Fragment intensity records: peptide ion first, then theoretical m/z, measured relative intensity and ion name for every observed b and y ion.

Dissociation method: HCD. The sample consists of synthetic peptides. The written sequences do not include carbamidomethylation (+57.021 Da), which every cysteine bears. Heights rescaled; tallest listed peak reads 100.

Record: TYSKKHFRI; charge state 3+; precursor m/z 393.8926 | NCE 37
132.102 3 y1
286.669 12 y4^2+
288.203 11 y2
350.716 6 y5^2+
414.764 4 y6^2+
435.271 35 y3
458.280 12 y7^2+
572.330 100 y4
700.425 67 y5
828.520 9 y6
915.552 6 y7

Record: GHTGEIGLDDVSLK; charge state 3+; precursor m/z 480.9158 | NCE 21
147.113 6 y1
195.088 2 b2
241.603 2 b5^2+
260.197 2 y2
296.135 1 b3
298.145 4 b6^2+
326.656 9 b7^2+
338.679 4 y6^2+
347.229 7 y3
353.157 1 b4
383.198 7 b8^2+
395.221 17 y7^2+
423.732 11 y8^2+
440.712 1 b9^2+
446.297 8 y4
480.274 17 y9^2+
482.199 38 b5
498.225 1 b10^2+
547.759 1 b11^2+
561.324 14 y5
591.275 2 b12^2+
595.283 22 b6
652.305 69 b7
676.351 100 y6
765.389 2 b8
789.435 19 y7
846.457 31 y8
995.443 2 b10
1181.543 1 b12

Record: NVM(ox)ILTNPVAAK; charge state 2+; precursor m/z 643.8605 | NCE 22
147.113 7 y1
214.119 41 b2
218.150 12 y2
289.187 13 y3
361.154 66 b3
388.255 1 y4
463.787 1 y9^2+
474.238 40 b4
485.308 18 y5
537.305 100 y10^2+
586.839 20 y11^2+
587.322 33 b5
599.351 24 y6
688.370 9 b6
700.399 62 y7
802.413 3 b7
813.483 62 y8
899.466 1 b8
926.567 42 y9
998.534 2 b9
1069.571 3 b10
1073.602 49 y10
1140.608 2 b11

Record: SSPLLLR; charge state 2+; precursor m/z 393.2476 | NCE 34
175.071 16 b2
175.119 29 y1
288.203 15 y2
306.216 39 y5^2+
349.732 1 y6^2+
401.287 84 y3
514.371 100 y4
611.424 81 y5
698.456 1 y6

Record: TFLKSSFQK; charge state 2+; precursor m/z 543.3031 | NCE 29
147.113 40 y1
249.123 100 b2
275.171 8 y2
362.207 10 b3
362.703 7 y6^2+
419.245 33 y7^2+
422.240 10 y3
490.302 3 b4
492.779 28 y8^2+
509.272 13 y4
577.334 3 b5
596.304 76 y5
664.366 3 b6
724.399 78 y6
811.435 12 b7
837.483 89 y7
939.493 7 b8
984.551 2 y8

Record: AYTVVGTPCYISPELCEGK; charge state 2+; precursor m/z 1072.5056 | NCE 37
147.113 3 y1
204.134 20 y2
235.108 58 b2
333.177 14 y3
336.155 80 b3
435.224 13 b4
493.208 57 y4
606.292 43 y5
735.334 9 y6
832.387 100 y7
919.419 74 y8
1032.503 14 y9
1195.566 10 y10
1452.650 22 y12

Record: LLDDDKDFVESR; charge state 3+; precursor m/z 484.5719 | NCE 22
175.119 1 y1
196.100 1 y3^2+
227.175 16 b2
245.635 1 y4^2+
262.151 3 y2
319.169 1 y5^2+
342.202 1 b3
350.679 1 b6^2+
376.682 1 y6^2+
391.194 6 y3
408.193 1 b7^2+
440.730 1 y7^2+
457.229 1 b4
481.727 1 b8^2+
490.262 3 y4
498.243 6 y8^2+
531.261 1 b9^2+
555.757 6 y9^2+
572.256 1 b5
595.782 1 b10^2+
613.270 100 y10^2+
637.330 1 y5
669.812 27 y11^2+
700.351 1 b6
752.357 2 y6
815.378 1 b7
880.452 1 y7
962.447 1 b8
995.479 1 y8
1061.515 1 b9

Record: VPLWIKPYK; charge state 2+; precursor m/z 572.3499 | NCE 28
147.113 3 y1
197.128 12 b2
310.176 1 y2
310.213 6 b3
407.229 10 y3
417.747 3 y6^2+
474.289 9 y7^2+
496.292 4 b4
499.297 1 b8^2+
522.816 100 y8^2+
535.324 6 y4
609.376 3 b5
648.408 10 y5
737.471 2 b6
834.487 25 y6
947.571 20 y7
997.587 2 b8
1044.624 6 y8

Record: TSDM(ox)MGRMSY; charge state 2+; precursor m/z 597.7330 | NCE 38
182.081 45 y1
189.087 25 b2
269.113 21 y2
304.114 27 b3
398.160 2 b7^2+
400.154 4 y3
451.149 6 b4
556.255 9 y4
613.276 100 y5
744.317 93 y6
795.312 5 b7
891.352 17 y7
1006.379 12 y8
1093.411 5 y9

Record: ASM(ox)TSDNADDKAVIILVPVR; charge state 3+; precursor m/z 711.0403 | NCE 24
159.076 4 b2
175.119 5 y1
306.112 8 b3
348.742 8 y6^2+
371.240 46 y3
405.284 9 y7^2+
407.159 9 b4
470.309 72 y4
494.192 2 b5
554.384 3 y10^2+
576.727 9 b11^2+
583.393 100 y5
609.218 4 b6
611.898 5 y11^2+
612.246 33 b12^2+
661.780 40 b13^2+
669.411 3 y12^2+
696.477 84 y6
718.322 46 b14^2+
723.261 2 b7
761.951 8 y14^2+
774.864 25 b15^2+
794.299 3 b8
809.561 73 y7
819.465 17 y15^2+
831.406 12 b16^2+
862.981 32 y16^2+
880.940 3 b17^2+
908.629 13 y8
909.325 2 b9
913.505 54 y17^2+
979.666 6 y9
987.022 11 y18^2+
1024.352 3 b10
1223.484 10 b12
1322.553 17 b13
1435.637 7 b14

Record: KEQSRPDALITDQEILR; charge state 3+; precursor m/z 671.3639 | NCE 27
175.119 27 y1
258.145 7 b2
288.203 12 y2
315.172 4 b5^2+
329.698 3 y5^2+
401.287 13 y3
421.212 45 b7^2+
437.735 8 y7^2+
456.730 17 b8^2+
494.277 7 y8^2+
513.272 89 b9^2+
530.330 16 y4
569.814 69 b10^2+
620.338 18 b11^2+
629.337 6 b5
658.388 49 y5
677.852 30 b12^2+
741.881 6 b13^2+
773.415 45 y6
806.402 13 b14^2+
813.944 20 y14^2+
841.416 5 b7
862.944 5 b15^2+
874.463 100 y7
877.973 58 y15^2+
912.453 9 b8
942.495 96 y16^2+
987.547 26 y8
1025.537 27 b9
1100.631 4 y9
1138.621 7 b10
1171.668 13 y10

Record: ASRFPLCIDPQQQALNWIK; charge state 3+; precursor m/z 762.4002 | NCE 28
147.113 12 y1
159.076 1 b2
260.197 9 y2
280.153 1 b5^2+
315.178 5 b3
336.695 2 b6^2+
416.710 23 b7^2+
436.753 1 y7^2+
446.276 8 y3
462.246 8 b4
473.252 5 b8^2+
500.782 1 y8^2+
530.766 19 b9^2+
559.299 1 b5
560.319 15 y4
564.812 1 y9^2+
579.292 3 b10^2+
613.338 100 y10^2+
643.322 5 b11^2+
670.852 6 y11^2+
672.383 27 b6
673.403 20 y5
707.351 9 b12^2+
727.394 1 y12^2+
744.440 22 y6
771.380 6 b13^2+
806.899 8 b14^2+
807.409 6 y13^2+
832.413 22 b7
863.441 2 b15^2+
863.951 2 y14^2+
872.499 20 y7
912.477 2 y15^2+
920.462 2 b16^2+
945.497 19 b8
1000.557 25 y8
1013.502 3 b17^2+
1060.524 92 b9
1070.044 1 b18^2+
1128.616 6 y9
1225.669 29 y10
1285.636 6 b11
1340.696 8 y11
1413.694 2 b12